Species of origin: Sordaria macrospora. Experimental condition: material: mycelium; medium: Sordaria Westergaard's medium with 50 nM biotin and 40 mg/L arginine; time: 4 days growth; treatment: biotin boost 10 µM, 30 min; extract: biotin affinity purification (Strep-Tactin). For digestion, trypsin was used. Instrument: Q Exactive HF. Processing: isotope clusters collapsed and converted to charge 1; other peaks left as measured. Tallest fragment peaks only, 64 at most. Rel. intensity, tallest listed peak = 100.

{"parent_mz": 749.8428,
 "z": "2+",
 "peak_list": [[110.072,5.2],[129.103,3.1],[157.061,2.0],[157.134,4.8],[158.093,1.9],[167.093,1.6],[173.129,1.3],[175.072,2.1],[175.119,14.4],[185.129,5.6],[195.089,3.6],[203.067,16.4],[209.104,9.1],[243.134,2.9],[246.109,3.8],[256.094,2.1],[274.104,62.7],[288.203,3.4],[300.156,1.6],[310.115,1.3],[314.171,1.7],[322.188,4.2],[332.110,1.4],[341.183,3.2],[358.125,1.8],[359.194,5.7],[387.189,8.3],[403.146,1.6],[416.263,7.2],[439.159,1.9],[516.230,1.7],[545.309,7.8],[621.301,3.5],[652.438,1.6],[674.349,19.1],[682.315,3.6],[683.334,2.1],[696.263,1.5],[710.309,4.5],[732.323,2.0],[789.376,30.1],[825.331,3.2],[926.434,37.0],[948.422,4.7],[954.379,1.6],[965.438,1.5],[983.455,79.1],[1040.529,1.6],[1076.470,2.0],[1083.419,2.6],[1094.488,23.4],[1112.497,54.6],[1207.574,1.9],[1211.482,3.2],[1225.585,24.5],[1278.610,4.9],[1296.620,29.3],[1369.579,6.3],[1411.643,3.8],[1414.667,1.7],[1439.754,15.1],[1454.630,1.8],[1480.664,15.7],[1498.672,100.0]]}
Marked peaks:
ion	m/z
y1	175.119
y2	288.203
y3	416.263
y4	545.309
y5	674.349
y6	789.376
y7	926.434
y8	983.455
y9	1112.497
y10	1225.585
y11	1296.620
y12	1411.643
b2	203.067
b3	274.104
b4	387.189
b5	516.230
b7	710.309
b8	825.331
b9	954.379
b10	1083.419
b11	1211.482
y1-NH3	158.093
y8-H2O	965.438
y9-H2O	1094.488
y10-H2O	1207.574
y11-H2O	1278.610
b3-H2O	256.094
a2	175.072
a3	246.109
a4	359.194
a7	682.315
prec	1498.672
internal-AL-CO	157.134
internal-GH-CO	167.093
internal-AL	185.129
internal-GH	195.089
internal-LE	243.134
internal-DAL	300.156
internal-GHD	310.115
internal-ALE	314.171
internal-EGHD	439.159
H immonium	110.072
Call: SDALEGHDEEQIR
How sure: confident, 99%
PTMs: none | Calculated monoisotopic mass: 1497.6696 Da | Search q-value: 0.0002 | Source protein: isopentenyl-diphosphate Delta-isomerase (SMACR_04800, A0A8S9A3L4) | Location: 29-41 | Organism: Sordaria macrospora | Order not fixed by the main ion series: none